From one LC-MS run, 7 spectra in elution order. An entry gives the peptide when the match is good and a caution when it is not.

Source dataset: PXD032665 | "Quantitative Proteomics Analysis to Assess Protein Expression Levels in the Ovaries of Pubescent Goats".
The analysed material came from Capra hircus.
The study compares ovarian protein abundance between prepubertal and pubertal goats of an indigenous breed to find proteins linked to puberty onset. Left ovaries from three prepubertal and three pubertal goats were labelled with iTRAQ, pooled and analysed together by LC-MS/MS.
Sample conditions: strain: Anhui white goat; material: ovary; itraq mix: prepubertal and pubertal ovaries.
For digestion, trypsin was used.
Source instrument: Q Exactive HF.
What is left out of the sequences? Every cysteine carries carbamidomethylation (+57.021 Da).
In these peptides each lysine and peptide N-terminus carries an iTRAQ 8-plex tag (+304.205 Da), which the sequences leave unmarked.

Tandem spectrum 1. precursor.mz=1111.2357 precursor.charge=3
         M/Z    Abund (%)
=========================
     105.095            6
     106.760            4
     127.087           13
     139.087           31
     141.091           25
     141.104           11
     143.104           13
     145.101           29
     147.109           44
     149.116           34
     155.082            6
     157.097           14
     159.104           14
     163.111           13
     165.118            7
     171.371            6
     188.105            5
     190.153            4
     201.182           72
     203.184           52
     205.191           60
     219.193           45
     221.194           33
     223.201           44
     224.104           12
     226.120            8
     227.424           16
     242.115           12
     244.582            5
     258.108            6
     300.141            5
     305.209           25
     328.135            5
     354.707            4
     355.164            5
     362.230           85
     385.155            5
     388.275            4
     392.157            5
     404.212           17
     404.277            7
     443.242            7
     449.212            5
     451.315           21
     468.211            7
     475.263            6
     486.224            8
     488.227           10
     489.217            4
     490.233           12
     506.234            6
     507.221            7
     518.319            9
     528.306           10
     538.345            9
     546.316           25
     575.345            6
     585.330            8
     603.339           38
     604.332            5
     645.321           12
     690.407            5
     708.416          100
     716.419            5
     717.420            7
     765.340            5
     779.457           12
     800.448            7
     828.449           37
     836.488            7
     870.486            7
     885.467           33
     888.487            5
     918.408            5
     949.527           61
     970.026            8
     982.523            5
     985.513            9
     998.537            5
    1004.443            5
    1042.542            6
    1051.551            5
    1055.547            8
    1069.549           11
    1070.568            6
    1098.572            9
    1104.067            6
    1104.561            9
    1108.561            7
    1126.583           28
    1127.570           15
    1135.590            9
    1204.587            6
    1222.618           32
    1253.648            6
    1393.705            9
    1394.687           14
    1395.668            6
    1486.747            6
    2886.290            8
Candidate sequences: none found

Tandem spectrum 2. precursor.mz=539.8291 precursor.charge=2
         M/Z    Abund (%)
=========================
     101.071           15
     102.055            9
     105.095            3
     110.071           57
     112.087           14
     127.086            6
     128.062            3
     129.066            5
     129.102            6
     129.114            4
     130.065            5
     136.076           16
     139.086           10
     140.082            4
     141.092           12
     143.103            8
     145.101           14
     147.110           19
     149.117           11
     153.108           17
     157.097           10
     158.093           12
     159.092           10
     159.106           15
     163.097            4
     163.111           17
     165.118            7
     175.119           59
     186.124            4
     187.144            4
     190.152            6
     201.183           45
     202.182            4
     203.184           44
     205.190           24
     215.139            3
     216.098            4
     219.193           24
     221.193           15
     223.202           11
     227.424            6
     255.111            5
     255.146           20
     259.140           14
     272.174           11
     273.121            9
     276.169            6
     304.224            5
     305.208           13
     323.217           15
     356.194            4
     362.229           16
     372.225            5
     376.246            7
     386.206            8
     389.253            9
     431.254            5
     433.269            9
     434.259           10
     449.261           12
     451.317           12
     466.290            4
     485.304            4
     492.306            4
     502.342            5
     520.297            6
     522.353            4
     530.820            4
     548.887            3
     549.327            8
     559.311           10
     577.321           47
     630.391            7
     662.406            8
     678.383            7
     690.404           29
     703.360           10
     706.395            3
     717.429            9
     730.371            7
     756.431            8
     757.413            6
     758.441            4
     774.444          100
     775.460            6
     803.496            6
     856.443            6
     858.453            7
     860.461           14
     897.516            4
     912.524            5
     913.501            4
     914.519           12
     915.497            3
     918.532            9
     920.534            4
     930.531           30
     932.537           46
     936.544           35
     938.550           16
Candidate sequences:
1. GSQLLTR: 0.90
Chemical formula: C39[13C]7H83N14[15N]O14; Monoisotopic mass: 1077.6449 Da; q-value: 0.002; Residues whose order the peaks leave open: none
Fragment annotation: immonium Q 101.071 | immonium R-NH3 112.087 | immonium R 129.114 | y1-NH3 158.093 | y1 175.119 | y2-NH3 259.140 | y2 276.169 | b1 362.229 | y3-NH3 372.225 | y3 389.253 | b2-H2O 431.254 | b2 449.261 | y4-NH3 485.304 | y4 502.342 | p-H2O++ 530.820 | a3 549.327 | b3-H2O 559.311 | b3 577.321 | y5 630.391 | b4 690.404 | y6 717.429 | b5 803.496

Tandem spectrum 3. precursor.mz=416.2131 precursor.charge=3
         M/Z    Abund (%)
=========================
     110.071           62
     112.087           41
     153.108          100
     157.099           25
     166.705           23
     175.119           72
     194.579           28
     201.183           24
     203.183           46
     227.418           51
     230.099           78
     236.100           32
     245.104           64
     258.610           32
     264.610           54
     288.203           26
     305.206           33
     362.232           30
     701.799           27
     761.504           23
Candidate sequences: none found

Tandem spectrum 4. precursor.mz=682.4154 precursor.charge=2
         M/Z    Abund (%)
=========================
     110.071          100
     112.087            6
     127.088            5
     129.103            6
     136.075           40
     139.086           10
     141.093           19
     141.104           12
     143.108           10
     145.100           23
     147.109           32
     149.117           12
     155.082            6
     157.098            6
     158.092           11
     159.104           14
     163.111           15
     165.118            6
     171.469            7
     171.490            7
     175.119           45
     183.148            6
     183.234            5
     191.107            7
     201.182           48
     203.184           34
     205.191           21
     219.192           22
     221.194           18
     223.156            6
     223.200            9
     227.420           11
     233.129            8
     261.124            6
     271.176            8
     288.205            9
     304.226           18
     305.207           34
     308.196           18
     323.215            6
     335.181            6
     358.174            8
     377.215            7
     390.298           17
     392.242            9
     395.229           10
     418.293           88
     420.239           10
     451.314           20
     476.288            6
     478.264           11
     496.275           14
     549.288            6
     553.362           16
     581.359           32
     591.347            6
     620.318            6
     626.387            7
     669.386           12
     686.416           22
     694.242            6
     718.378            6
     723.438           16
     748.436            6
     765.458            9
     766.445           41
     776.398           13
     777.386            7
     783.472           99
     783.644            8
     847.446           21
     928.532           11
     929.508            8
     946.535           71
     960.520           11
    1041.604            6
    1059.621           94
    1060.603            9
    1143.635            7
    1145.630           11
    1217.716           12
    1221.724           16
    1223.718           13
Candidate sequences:
1. LYPPLSTIR: 0.85
Chemical formula: C57[13C]7H106N15[15N]O16; Monoisotopic mass: 1362.8178 Da; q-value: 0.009; Residues whose order the peaks leave open: P4-L5, S6-T7
Fragment annotation: immonium R-NH3 112.087 | immonium Y 136.075 | y1-NH3 158.092 | y1 175.119 | y2-NH3 271.176 | y2 288.205 | internal PPL 308.196 | internal YPP 358.174 | a1 390.298 | y7++ 392.242 | internal PPLS 395.229 | b1 418.293 | y4 476.288 | internal PPLST 496.275 | a2 553.362 | b2 581.359 | y6-NH3 669.386 | y6 686.416 | y7-H2O 765.458 | y7-NH3 766.445 | y7 783.472 | y8-H2O 928.532 | y8-NH3 929.508 | y8 946.535

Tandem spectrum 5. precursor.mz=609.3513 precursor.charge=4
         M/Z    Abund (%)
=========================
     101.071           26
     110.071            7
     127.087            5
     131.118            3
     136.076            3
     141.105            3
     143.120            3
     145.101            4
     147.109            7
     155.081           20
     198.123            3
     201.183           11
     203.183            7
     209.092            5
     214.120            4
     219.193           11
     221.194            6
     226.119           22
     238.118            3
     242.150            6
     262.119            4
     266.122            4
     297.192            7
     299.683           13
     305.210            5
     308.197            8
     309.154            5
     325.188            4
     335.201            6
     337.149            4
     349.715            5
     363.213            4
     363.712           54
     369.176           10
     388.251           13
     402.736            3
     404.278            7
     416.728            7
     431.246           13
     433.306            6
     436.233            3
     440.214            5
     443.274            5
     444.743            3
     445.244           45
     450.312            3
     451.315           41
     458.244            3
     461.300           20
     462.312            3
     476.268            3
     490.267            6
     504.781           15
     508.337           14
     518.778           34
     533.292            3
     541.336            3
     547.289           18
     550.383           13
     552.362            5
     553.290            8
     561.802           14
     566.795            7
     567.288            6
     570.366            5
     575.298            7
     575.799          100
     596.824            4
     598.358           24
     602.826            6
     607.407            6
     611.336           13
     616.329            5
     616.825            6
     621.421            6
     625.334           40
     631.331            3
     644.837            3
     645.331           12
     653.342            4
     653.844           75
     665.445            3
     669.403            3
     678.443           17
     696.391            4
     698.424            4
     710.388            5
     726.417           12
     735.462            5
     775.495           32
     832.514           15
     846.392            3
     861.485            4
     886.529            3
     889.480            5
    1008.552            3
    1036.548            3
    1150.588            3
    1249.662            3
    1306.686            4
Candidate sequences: not identified

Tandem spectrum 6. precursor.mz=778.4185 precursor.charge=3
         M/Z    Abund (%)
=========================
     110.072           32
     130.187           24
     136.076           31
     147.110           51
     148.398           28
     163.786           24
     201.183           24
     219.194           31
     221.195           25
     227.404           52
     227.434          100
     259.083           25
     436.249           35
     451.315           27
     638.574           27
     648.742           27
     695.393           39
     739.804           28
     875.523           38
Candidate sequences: unknown

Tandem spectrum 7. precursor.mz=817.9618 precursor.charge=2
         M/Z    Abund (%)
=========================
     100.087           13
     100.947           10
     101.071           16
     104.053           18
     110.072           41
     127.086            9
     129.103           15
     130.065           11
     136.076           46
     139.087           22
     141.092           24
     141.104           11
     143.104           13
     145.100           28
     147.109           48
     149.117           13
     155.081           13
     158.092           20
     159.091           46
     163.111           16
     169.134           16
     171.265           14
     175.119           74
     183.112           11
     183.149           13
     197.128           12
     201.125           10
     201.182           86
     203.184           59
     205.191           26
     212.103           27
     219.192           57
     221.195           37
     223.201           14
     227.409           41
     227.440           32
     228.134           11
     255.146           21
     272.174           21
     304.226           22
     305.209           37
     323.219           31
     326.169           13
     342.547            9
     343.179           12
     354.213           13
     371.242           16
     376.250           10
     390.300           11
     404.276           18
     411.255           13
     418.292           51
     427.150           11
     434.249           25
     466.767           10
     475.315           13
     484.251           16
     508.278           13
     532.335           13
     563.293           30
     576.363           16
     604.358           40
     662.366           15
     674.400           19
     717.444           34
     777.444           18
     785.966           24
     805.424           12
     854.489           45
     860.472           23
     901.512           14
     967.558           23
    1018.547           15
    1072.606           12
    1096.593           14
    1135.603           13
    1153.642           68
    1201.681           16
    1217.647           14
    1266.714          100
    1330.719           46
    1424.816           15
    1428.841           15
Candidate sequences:
1. EEVLWGVFVPR: 0.95
Chemical formula: C71[13C]7H119N18[15N]O19; Monoisotopic mass: 1633.9135 Da; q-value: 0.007; Residues whose order the peaks leave open: V7-F8
Fragment annotation: y1-NH3 158.092 | immonium W 159.091 | y1 175.119 | y2-NH3 255.146 | y2 272.174 | y3-NH3 354.213 | y3 371.242 | b1 434.249 | b2 563.293 | b3 662.366 | y6 674.400 | y7 860.472 | b6 1018.547 | y10 1201.681